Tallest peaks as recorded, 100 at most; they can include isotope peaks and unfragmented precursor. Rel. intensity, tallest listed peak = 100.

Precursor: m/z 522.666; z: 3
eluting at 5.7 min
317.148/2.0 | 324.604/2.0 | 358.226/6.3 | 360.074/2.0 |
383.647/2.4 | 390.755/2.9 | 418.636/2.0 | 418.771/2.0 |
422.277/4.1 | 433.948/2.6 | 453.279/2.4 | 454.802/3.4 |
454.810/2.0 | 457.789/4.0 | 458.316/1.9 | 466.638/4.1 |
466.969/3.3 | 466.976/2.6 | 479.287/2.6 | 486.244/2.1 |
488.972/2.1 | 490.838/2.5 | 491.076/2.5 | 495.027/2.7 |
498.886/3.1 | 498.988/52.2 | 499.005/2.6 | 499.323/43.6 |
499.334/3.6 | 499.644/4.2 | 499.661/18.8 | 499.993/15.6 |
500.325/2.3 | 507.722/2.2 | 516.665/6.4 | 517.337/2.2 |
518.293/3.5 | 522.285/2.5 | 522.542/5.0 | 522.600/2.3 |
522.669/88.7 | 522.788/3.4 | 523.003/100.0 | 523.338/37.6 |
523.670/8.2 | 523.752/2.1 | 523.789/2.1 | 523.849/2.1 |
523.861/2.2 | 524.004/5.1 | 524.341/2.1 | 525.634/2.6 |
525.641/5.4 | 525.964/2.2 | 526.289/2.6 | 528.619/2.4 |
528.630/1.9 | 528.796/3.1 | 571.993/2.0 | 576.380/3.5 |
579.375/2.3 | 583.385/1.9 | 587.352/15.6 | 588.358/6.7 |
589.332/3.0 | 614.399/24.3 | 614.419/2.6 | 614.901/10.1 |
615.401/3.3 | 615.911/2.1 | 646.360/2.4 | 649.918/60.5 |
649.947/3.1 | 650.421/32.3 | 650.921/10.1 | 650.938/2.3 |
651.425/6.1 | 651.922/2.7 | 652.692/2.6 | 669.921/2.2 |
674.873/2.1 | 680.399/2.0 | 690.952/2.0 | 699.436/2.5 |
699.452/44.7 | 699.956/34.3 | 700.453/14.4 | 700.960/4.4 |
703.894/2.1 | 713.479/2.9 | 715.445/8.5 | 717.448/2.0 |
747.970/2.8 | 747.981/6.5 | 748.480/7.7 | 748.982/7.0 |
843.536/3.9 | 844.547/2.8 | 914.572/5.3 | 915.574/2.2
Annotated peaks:
mz,ion
587.35,y5
715.45,y6
358.23,y6++
843.54,y7
422.28,y7++
914.57,y8
457.79,y8++
614.40,y11++
649.92,y12++
699.45,y13++
466.64,y13+++
747.98,y14++
498.99,y14+++
690.95,y13-NH3++
516.67,parent-H2O+++
522.67,parent+++
453.28,int. PVAGK
466.97,y13+++ M+1
466.98,y13+++ M+1
499.32,y14+++ M+1
499.66,y14+++ M+2
499.99,y14+++ M+3
523.00,parent+++ M+1
523.34,parent+++ M+2
523.67,parent+++ M+3
588.36,y5 M+1
614.90,y11++ M+1
615.40,y11++ M+2
650.42,y12++ M+1
650.92,y12++ M+2
651.43,y12++ M+3
699.96,y13++ M+1
700.45,y13++ M+2
700.96,y13++ M+3
748.48,y14++ M+1
748.98,y14++ M+2
844.55,y7 M+1
915.57,y8 M+1
Interpretation: APVAGKKAKKGILER
Confidence in the match: confident, 99%
Alternatives: n/a
Molecular formula: C70H128N22O18

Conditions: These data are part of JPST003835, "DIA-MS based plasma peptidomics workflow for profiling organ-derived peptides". The sample was obtained from Mus musculus. Sample conditions: material: liver; extract: endogenous peptide extract. No protease digestion was performed before the peptides were measured. Source instrument: timsTOF HT.